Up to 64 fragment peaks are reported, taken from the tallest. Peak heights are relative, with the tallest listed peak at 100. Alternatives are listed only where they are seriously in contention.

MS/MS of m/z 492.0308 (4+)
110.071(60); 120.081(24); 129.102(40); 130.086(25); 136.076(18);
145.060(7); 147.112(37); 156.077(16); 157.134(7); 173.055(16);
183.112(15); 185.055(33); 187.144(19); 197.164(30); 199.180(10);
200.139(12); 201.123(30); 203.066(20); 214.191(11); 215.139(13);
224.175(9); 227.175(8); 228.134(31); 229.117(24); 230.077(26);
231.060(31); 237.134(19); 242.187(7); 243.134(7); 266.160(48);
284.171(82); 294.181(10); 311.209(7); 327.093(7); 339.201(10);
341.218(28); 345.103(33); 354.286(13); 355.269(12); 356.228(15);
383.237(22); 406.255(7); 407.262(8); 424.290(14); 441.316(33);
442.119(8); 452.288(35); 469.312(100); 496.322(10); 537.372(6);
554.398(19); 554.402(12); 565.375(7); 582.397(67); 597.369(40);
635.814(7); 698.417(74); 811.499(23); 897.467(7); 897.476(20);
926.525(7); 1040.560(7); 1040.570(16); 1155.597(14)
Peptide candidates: no reliable match

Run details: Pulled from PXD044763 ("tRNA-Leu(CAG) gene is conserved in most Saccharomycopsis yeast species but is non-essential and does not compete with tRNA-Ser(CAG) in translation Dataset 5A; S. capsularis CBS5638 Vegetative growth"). Sample species: Saccharomycopsis capsularis. Sample details: strain: CBS5638; material: cells; time: 3 days (vegetative growth); medium: YPD agar. Proteolytic enzyme: trypsin. Spectrometer: Q Exactive. The peak lists were processed by MaxQuant, which moves fragments of known charge to their 1+ m/z.